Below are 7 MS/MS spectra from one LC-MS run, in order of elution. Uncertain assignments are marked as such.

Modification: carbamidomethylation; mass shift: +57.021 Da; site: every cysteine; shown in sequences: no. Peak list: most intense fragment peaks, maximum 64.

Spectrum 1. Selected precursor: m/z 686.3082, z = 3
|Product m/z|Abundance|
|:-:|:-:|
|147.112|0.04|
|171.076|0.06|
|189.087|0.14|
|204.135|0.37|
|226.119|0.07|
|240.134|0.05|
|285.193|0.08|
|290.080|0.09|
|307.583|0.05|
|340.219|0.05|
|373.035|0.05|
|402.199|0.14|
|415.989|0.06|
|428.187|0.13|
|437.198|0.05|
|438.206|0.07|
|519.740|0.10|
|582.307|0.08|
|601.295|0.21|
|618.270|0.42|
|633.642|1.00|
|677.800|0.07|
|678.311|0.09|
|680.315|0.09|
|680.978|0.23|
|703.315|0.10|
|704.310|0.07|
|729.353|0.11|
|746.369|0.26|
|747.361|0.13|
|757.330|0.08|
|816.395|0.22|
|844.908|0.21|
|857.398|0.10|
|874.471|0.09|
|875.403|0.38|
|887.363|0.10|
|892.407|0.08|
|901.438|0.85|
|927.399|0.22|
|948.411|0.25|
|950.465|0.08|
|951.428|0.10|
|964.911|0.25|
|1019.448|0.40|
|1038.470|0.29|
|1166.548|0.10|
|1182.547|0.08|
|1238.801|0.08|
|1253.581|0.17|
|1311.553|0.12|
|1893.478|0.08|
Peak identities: 147.112: y1 +K | 204.135: y2 +G | 402.199: y4 +TD[Dehydrated] | 618.270: y6 +TD | 746.369: y7 +K | 875.403: y8 +E | 438.206: y8^2 | 1038.470: y9 +Y | 519.740: y9^2 | 1166.548: y11 +GA | 1253.581: y12 +S | 677.800: y13^2 +T | 964.911: y18^2 | 285.193: b3 +KGV | 703.315: b6 +CEE | 948.411: b9 +TSG | 1019.448: b10 +A | 1311.553: b12 +YE | 927.399: b17^2 | 729.353: y7-NH3 | 857.398: y8-H2O | 437.198: b8-H2O^2 | 680.315: p-H2O^3 | 171.076: int. TS-H2O | 189.087: int. TS | 290.080: int. CE
Assignment: KGVCEETSGAYEKTDTD[Dehydrated]GK [0.65]; or KGVCEETSGAYEKTDT[Dehydrated]DGK [0.20]
Localization is not certain.
Precursor neutral mass: 2055.903 Da

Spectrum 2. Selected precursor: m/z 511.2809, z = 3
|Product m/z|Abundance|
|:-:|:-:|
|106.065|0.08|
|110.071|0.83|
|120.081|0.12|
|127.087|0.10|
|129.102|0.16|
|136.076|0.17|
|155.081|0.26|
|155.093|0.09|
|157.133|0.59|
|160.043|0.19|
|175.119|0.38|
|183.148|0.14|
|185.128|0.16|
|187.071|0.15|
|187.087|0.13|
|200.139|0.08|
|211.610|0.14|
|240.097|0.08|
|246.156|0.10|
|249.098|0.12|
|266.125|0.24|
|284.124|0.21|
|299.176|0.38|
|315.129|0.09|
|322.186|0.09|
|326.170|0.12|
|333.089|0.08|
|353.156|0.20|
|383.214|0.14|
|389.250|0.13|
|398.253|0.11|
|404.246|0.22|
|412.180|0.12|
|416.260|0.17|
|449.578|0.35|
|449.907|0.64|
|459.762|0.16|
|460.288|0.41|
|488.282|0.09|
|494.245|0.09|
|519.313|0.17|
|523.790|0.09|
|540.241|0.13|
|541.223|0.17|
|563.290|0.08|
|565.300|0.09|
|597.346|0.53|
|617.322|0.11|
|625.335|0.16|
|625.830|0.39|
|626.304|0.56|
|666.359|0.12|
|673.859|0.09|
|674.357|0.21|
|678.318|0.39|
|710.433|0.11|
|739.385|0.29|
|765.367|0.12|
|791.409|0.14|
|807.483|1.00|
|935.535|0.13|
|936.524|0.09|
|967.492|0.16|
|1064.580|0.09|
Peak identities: 175.119: y1 +R | 389.250: y3 +LT | 460.288: y4 +A | 597.346: y5 +H | 299.176: y5^2 | 710.433: y6 +L | 807.483: y7 +P | 404.246: y7^2 | 936.524: y8 +Q[Deamidated] | 1064.580: y9 +Q | 625.830: y11^2 +GE | 674.357: y12^2 +P | 449.907: y12^3 | 185.128: b2 +AL | 459.762: y8-H2O^2 | 523.790: y9-H2O^2 | 563.290: b11-H2O^2 | 157.133: a2 | 127.087: int. PG-CO | 155.081: int. PG | 187.071: int. GE | 284.124: int. PGE | 315.129: int. GEQ | 322.186: int. LHA | 412.180: int. PGEQ | 541.223: int. PGEQQ[Deamidated] | 110.071: imm H
Assignment: ALPGEQQ[Deamidated]PLHALTR [0.65]; or ALPGEQ[Deamidated]QPLHALTR [0.30]
Localization is not certain.
Precursor neutral mass: 1530.821 Da

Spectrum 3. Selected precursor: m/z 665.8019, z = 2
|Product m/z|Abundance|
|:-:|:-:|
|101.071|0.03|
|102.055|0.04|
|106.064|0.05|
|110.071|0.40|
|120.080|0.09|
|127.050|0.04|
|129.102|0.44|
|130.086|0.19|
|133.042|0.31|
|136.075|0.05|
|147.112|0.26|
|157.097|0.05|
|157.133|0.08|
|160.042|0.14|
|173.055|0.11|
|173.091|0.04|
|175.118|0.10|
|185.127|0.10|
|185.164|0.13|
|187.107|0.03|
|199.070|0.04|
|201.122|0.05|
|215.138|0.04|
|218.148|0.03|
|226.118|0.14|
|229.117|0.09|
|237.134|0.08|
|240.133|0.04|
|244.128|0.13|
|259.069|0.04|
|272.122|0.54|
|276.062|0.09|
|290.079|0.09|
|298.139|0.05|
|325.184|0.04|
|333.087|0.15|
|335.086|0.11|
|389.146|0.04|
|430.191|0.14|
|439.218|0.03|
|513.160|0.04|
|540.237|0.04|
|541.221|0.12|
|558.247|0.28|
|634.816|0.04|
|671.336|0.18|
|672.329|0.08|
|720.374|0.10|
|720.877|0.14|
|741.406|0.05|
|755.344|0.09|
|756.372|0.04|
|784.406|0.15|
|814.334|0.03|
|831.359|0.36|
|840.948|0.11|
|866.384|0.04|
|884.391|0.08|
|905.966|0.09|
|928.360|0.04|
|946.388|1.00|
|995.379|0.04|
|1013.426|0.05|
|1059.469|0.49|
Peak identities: 147.112: y1 +K | 430.191: y4 +DGE[Dehydrated] | 558.247: y5 +Q | 671.336: y6 +L | 831.359: y7 +C | 946.388: y8 +D | 1059.469: y9 +L | 173.055: b2 +GD | 272.122: b3 +V | 129.102: y1-H2O | 130.086: y1-NH3 | 240.133: y2-H2O | 298.139: y3-NH3 | 540.237: y5-H2O | 541.221: y5-NH3 | 814.334: y7-NH3 | 244.128: a3 | 201.122: int. LD-CO | 229.117: int. LD | 276.062: int. DC | 389.146: int. LDC | 101.071: imm Q | 133.042: imm C(cam)
Assignment: GDVLDCLQDGE[Dehydrated]K [0.65]; or GDVLDCLQD[Dehydrated]GEK [0.25]
Localization is not certain.
Precursor neutral mass: 1329.589 Da

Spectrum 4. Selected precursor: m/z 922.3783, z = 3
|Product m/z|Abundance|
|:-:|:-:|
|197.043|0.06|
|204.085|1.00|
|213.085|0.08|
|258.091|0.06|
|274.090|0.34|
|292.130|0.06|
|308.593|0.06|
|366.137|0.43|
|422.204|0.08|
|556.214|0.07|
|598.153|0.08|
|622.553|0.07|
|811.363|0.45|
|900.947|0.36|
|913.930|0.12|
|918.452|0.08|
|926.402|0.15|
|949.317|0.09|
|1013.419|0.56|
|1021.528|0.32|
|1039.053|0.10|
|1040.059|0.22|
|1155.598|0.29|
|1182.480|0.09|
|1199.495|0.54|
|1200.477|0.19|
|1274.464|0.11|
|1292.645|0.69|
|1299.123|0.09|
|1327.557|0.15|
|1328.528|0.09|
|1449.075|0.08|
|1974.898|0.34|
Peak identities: 811.363: y7 | 1013.419: y9 +SD | 1199.495: y10 +W | 1327.557: y11 +Q | 949.317: b10 | 1182.480: y10-NH3
Assignment: N[Deamidated]GDGQTSGACPDLYQWSDGSNSQYR at M+1 [0.85]; or NGDGQ[Deamidated]TSGACPDLYQWSDGSNSQYR at M+1 [0.05]
Precursor neutral mass: 2764.113 Da (M+1 peak)

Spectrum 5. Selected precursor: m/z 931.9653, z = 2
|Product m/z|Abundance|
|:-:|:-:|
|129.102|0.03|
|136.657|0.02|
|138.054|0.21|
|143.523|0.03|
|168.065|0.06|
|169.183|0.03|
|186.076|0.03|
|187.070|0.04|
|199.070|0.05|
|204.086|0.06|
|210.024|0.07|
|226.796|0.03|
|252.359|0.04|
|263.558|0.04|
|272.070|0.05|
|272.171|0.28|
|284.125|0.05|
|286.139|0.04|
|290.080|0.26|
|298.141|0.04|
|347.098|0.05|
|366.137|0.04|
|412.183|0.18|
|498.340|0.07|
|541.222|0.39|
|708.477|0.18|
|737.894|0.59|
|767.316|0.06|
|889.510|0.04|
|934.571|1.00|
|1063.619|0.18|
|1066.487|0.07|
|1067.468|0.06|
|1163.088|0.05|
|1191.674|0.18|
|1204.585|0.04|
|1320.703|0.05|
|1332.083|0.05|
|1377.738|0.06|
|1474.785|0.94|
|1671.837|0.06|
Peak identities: 272.171: y2 +PR | 498.340: y4 +LI | 708.477: y6 +PI | 934.571: y8 +PE | 1063.619: y9 +E | 1191.674: y10 +Q | 1320.703: y11 +E | 1377.738: y12 +G | 1474.785: y13 +P | 737.894: y13^2 | 290.080: b2 +EC | 272.070: b2-H2O | 187.070: int. GE | 284.125: int. PGE | 412.183: int. PGEQ | 541.222: int. PGEQE
Assignment: ECVPGEQEPEPILIPR [0.99]
Mass error: -4.5 ppm; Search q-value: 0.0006; Precursor neutral mass: 1861.916 Da

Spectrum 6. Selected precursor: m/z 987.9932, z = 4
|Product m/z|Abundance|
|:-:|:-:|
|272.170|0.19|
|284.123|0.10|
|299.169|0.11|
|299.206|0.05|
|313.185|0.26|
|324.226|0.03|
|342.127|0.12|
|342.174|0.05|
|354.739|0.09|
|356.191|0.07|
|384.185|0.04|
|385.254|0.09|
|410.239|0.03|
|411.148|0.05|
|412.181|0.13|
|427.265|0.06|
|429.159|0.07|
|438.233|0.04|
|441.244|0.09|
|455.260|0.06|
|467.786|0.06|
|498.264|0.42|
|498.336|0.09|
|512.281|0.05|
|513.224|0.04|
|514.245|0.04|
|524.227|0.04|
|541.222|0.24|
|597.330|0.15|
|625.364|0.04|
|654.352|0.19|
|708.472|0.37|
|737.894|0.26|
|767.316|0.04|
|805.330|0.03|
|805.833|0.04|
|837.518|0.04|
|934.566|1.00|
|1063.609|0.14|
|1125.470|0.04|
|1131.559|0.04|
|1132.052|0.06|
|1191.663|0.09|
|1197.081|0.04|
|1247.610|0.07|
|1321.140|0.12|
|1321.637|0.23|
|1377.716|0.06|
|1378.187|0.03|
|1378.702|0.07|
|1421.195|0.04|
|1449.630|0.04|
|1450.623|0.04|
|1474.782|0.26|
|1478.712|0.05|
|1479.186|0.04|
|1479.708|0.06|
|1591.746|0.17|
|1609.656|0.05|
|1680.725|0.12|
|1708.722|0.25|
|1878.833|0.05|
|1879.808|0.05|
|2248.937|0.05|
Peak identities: 272.170: y2 +PR | 385.254: y3 +I | 498.336: y4 +L | 708.472: y6 +PI | 354.739: y6^2 | 837.518: y7 +E | 934.566: y8 +P | 467.786: y8^2 | 1063.609: y9 +E | 1191.663: y10 +Q | 1377.716: y12 +GE | 1474.782: y13 +P | 737.894: y13^2 | 1131.559: y20^2 | 1197.081: y21^2 +M | 1247.610: y22^2 +T | 1321.140: y23^2 +F | 1421.195: y25^2 +SI | 1478.712: y26^2 +D | 1591.746: y28^2 +PE | 313.185: b3 +[Carbamyl]-VVA | 441.244: b4 +Q | 498.264: b5 +G | 597.330: b6 +V | 654.352: b7 +G | 284.123: int. PGE | 299.169: int. VAQ | 324.226: int. PIL | 342.127: int. PED | 342.174: int. QGVG | 356.191: int. VAQG | 412.181: int. PGEQ | 429.159: int. PEDS | 541.222: int. PGEQE | 1132.052: y20^2+i | 1321.637: y23^2+i
Assignment: [Carbamyl]-VVAQGVGIPEDSIFTMADRGECVPGEQEPEPILIPR [0.90]
Mass error: +1.0 ppm; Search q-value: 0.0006; Precursor neutral mass: 3947.944 Da

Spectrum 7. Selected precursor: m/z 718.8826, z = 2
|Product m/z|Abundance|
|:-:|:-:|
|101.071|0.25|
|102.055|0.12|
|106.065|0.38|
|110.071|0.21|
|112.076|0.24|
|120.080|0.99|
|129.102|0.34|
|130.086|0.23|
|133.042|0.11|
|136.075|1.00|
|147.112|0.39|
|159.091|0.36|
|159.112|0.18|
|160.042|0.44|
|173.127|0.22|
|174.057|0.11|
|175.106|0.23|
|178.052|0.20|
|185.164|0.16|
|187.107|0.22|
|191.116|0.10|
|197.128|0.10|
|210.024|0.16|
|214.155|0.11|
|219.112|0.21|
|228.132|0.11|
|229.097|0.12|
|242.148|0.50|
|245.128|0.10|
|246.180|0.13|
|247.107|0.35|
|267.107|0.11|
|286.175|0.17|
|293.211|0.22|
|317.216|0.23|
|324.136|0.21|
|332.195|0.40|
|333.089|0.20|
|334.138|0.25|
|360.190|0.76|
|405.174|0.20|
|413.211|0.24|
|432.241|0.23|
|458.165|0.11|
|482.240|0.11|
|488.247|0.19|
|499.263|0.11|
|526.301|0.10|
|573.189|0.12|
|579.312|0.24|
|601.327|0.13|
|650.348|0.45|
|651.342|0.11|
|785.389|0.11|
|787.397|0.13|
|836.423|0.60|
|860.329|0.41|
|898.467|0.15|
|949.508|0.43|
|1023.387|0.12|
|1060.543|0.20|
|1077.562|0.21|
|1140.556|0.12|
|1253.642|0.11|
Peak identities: 147.112: y1 +K | 246.180: y2 +V | 317.216: y3 +A | 432.241: y4 +D | 579.312: y5 +F | 650.348: y6 +A | 836.423: y7 +W | 949.508: y8 +L | 1077.562: y9 +Q | 247.107: b2 +[Formyl]-AF | 360.190: b3 +I | 488.247: b4 +Q | 601.327: b5 +L | 787.397: b6 +W | 129.102: y1-H2O | 130.086: y1-NH3 | 1060.543: y9-NH3 | 229.097: b2-H2O | 219.112: a2 | 332.195: a3 | 214.155: int. IQ-CO | 242.148: int. IQ | 334.138: int. AFD | 405.174: int. AFDA | 499.263: int. QLWA | 101.071: imm Q | 120.080: imm F | 159.091: imm W
Assignment: [Formyl]-AFIQLWAFDAVK [0.85]
Mass error: +0.5 ppm; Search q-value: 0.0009; Precursor neutral mass: 1435.751 Da

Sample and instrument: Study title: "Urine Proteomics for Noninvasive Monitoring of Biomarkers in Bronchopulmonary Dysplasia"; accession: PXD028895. organism=Homo sapiens. The sample: material: urine; time: within 72 hours of birth; extract: MStern Blotting tryptic digest. Digested with trypsin. Instrument: Q Exactive; fragmentation: HCD.